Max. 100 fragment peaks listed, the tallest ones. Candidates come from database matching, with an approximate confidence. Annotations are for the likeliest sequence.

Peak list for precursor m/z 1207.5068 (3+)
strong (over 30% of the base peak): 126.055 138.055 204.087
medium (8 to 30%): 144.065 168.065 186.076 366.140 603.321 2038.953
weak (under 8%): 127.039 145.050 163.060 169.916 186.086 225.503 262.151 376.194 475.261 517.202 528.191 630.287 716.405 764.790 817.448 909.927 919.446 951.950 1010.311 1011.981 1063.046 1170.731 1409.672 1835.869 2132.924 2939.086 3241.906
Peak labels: y2 262.151, y3 376.194, y4 475.261, y6 603.321, y7 716.405, y8 817.448, b4 517.202, b5 630.287, HexNAc fragment oxonium 138.055, HexNAc fragment oxonium 144.065, HexNAc-2H2O oxonium 168.065, HexNAc-H2O oxonium 186.076, HexNAc oxonium 204.087, HexHexNAc oxonium 366.140, Hex2HexNAc oxonium 528.191, Y0 1835.869, Y1 2038.953
Candidate: WTNDLGSN[Glycan:HexNAc4Hex6]MTIGAVNSR
Confidence: 0.90
Mods: an N-glycan of composition HexNAc4Hex6 on N8
Formula: C144H234N28O77S
Explained intensity: 80%
Residues whose order the peaks leave open: W1-D4, G6-M9, G12-A13, S16-R17

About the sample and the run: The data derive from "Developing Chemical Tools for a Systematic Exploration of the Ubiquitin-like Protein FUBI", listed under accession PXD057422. Sample source (organism): Homo sapiens. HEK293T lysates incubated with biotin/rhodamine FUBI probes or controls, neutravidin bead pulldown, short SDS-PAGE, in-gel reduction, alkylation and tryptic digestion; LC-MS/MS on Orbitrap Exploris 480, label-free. Experimental condition: strain: HEK293T; material: cell lysate pulldown; extract: neutravidin affinity pulldown. The enzyme used for digestion was trypsin. Source instrument: Orbitrap Exploris 480. These are deconvoluted peaks, so an ion of higher charge, the precursor included, can appear at its 1+ m/z.